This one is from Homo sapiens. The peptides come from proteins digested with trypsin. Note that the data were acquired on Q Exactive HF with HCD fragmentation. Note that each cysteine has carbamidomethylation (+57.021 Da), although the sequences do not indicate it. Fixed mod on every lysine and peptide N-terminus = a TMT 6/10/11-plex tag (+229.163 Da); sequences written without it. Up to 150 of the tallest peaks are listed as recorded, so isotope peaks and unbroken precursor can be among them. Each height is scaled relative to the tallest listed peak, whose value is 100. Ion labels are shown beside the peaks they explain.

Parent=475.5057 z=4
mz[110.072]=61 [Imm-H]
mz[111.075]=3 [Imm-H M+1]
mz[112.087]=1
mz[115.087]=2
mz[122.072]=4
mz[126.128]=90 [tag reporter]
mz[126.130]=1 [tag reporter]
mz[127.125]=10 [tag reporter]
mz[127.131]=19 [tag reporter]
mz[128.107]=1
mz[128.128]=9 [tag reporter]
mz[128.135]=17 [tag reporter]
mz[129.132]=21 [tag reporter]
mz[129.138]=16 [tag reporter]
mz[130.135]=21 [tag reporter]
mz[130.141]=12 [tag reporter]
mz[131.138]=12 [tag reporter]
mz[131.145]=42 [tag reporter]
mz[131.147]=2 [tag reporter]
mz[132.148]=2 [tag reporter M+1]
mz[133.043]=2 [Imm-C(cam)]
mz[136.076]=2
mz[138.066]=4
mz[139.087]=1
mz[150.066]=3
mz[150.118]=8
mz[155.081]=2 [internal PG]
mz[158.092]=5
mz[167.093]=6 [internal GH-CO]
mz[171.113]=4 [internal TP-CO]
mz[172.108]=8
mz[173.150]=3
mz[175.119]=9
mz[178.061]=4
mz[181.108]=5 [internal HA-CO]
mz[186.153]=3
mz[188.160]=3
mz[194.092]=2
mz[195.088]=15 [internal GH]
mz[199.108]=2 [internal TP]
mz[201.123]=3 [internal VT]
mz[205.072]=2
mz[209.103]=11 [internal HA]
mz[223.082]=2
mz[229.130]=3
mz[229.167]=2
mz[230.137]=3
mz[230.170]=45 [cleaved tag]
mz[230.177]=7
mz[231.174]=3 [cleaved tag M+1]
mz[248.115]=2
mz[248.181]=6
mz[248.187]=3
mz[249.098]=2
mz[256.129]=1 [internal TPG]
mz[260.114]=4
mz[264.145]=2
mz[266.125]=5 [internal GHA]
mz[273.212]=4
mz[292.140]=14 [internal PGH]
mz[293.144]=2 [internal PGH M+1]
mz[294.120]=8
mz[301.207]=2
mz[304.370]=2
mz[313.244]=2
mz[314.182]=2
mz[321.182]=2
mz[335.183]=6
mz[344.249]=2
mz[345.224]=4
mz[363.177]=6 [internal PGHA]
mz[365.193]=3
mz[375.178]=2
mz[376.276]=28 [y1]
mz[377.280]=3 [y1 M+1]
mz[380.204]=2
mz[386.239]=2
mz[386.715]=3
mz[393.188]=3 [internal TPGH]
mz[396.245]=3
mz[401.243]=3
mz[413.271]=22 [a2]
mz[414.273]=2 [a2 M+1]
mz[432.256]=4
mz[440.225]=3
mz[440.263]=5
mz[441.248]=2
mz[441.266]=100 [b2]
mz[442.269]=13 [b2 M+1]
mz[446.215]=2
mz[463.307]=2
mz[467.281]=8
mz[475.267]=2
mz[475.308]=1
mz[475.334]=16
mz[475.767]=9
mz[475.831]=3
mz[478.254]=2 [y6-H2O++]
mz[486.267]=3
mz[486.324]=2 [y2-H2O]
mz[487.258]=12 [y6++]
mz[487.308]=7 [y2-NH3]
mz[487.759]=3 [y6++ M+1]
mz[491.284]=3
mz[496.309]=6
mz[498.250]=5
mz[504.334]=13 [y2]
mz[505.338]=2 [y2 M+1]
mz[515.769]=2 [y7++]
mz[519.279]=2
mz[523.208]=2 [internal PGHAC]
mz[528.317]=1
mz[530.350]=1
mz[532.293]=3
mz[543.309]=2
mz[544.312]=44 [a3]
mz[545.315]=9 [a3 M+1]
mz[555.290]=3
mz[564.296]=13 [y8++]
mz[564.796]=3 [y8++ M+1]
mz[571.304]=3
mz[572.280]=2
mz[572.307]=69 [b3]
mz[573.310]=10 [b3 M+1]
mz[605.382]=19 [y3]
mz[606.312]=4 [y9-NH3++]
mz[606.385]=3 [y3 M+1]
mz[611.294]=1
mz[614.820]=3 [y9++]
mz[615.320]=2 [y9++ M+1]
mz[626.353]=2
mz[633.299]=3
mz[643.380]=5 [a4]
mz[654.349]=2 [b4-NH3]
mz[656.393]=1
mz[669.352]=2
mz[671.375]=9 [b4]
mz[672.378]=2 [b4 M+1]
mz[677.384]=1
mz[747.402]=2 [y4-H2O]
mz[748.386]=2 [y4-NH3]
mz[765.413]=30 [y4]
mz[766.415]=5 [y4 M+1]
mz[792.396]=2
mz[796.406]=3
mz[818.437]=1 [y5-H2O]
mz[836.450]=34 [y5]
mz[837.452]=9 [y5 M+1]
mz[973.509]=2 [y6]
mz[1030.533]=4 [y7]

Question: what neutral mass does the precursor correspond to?
The neutral mass is 1897.994 Da, from (m/z − 1.00728) × 4.

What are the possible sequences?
{"PNMVTPGHACTQK": "firm"}

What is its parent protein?
Fructose-bisphosphate aldolase A (ALDOA, P04075), residues 231 to 243.